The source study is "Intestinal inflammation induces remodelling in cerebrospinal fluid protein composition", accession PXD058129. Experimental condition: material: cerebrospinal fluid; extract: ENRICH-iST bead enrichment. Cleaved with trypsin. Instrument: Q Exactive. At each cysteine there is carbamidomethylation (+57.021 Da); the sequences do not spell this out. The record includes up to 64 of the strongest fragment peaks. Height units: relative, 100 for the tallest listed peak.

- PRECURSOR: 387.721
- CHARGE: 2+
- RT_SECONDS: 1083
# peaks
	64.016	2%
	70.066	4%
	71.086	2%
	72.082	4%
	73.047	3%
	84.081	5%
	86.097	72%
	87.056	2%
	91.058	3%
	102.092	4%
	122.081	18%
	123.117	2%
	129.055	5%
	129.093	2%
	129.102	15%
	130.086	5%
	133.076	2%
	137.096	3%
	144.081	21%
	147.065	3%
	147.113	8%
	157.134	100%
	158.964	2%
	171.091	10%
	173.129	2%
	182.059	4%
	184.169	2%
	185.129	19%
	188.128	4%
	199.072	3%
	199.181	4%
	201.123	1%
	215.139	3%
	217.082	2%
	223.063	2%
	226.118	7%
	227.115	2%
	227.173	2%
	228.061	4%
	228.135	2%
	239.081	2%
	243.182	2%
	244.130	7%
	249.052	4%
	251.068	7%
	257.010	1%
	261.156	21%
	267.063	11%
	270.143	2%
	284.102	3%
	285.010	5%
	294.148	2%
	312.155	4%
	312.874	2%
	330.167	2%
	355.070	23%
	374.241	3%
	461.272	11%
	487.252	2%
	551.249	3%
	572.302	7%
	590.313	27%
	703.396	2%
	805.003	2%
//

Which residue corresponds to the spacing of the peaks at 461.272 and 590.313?
Here the gap is 129.041, a match for glutamate (E) with its residue mass of 129.043.

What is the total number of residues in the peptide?
Number of residues: 7.

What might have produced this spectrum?
AIESINK (99%)

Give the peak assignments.
157.13 [a2], 86.10 [L/I immonium], 590.31 [y5], 261.16 [y2], 185.13 [b2], 129.10 [y1-H2O], 461.27 [y4], 147.11 [y1], 572.30 [y5-H2O], 244.13 [y2-NH3], 84.08 [K-NH3 immonium], 130.09 [y1-NH3], 312.16 [IES-H2O internal], 374.24 [y3], 199.07 [ES-H2O internal], 330.17 [IES internal], 217.08 [ES internal], 87.06 [N immonium], 173.13 [SI-CO internal], 228.14 [IN internal], 703.40 [y6], 201.12 [SI internal]

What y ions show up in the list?
y1, y2, y3, y4, y5 and y6.

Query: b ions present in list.
b2.

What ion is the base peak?
m/z 157.134 is assigned as a2, that is, the first 2 residues (AI), charge 1+, minus CO.